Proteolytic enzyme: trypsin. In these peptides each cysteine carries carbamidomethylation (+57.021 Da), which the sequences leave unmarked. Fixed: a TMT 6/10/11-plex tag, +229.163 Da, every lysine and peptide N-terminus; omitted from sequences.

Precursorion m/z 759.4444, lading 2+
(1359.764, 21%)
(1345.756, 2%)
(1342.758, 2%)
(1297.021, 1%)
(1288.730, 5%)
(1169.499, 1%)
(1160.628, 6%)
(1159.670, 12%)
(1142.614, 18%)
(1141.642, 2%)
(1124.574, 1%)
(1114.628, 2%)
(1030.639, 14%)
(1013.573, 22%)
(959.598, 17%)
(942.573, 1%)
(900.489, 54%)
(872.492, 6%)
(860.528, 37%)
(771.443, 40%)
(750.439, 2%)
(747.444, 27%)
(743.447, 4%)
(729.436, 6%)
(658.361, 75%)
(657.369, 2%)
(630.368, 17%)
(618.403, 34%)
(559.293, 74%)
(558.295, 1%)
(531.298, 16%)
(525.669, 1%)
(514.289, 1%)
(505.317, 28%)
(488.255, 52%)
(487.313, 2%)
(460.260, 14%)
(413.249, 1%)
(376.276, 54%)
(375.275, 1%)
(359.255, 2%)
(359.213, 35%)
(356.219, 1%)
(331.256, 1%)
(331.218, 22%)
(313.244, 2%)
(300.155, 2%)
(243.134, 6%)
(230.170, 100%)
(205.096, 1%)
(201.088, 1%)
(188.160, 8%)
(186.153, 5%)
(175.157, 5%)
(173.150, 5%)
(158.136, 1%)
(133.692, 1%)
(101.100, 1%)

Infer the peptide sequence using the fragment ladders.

Charge 2+ and m/z 759.4444 put the neutral mass of the precursor at 1516.874 Da.

The y series goes from the C-terminus, and its starting value is water plus a proton (19.018):
y1 376.276: +357.258 = K(+229.16)
y2 505.317: +129.041 = E
y3 618.403: +113.086 = L/I
y4 747.444: +129.041 = E
y5 860.528: +113.084 = L/I
y6 959.598: +99.070 = V
y7 1030.639: +71.041 = A
y8 1159.670: +129.031 = E
Delta mass, final y ion to intact peptide (MH+): 358.21 = E with the terminal +229.16

From a start of one proton (1.007), the b ions read from the N-terminal end:
b1 359.213: +358.206 = E with the terminal +229.16
b2 488.255: +129.042 = E
b3 559.293: +71.038 = A
b4 658.361: +99.068 = V
b5 771.443: +113.082 = L/I
b6 900.489: +129.046 = E
b7 1013.573: +113.084 = L/I
b8 1142.614: +129.041 = E
How far from the last b ion to MH+ minus water? 357.26 = K(+229.16)

The peptide that matches is EEAVLELEK, with a calculated mass of 1516.875 Da. The mass differences alone cannot distinguish L from I.

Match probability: 99%
Peak labels:
376.28 → y1
505.32 → y2
618.40 → y3
747.44 → y4
860.53 → y5
959.60 → y6
1030.64 → y7
1159.67 → y8
359.21 → b1
488.26 → b2
559.29 → b3
658.36 → b4
771.44 → b5
900.49 → b6
1013.57 → b7
1142.61 → b8
729.44 → y4-18
942.57 → y6-17
331.22 → a1
460.26 → a2
531.30 → a3
630.37 → a4
743.45 → a5
872.49 → a6
750.44 → parent-18^2
201.09 → int(EA)
243.13 → int(LE)
300.16 → int(EAV)
356.22 → int(LEL)
230.17 → cleaved tag